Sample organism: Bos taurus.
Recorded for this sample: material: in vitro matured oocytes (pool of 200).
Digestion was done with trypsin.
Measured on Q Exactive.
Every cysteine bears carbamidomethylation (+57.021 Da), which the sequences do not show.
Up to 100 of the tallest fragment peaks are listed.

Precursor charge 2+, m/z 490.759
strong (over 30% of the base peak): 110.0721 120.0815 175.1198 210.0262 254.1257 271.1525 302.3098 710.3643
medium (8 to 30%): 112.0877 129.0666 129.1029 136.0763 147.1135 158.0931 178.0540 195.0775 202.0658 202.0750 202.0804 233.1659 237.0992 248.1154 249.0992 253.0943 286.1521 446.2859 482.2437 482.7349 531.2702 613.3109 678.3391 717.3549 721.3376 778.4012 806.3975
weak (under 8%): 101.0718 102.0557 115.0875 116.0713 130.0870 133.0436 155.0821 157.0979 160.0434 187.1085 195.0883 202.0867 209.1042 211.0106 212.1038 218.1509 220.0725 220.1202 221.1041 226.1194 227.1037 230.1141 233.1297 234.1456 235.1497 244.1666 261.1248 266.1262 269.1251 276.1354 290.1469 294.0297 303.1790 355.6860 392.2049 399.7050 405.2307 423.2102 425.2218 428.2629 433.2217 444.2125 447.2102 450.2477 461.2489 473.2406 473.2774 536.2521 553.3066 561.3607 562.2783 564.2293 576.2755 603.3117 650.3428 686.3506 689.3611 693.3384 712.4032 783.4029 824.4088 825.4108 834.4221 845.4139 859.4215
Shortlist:
- NRPYFQR 99%
Chemical formula: C44H65N15O11 | Calculated monoisotopic mass: 979.4988 Da | Backbone bonds with an ion: 5 of 6 | Organism: Bos taurus | Observed mass: 979.503 Da
Ions assigned: 710.3643 y5, 175.1198 y1, 254.1257 b2-17, 120.0815 imm(F), 271.1525 b2, 806.3975 b6, 678.3391 b5, 482.2437 precursor-17^2+, 531.2702 b4, 136.0763 imm(Y), 158.0931 y1-17, 778.4012 a6, 613.3109 y4, 112.0877 imm(R-17), 286.1521 y2-17, 650.3428 a5, 693.3384 y5-17, 355.6860 y5^2+, 450.2477 y3, 433.2217 y3-17, 101.0718 imm(Q), 261.1248 internal PY, 233.1297 internal PY-28, 303.1790 y2, 425.2218 y6-17^2+, 536.2521 internal PYFQ, 276.1354 internal FQ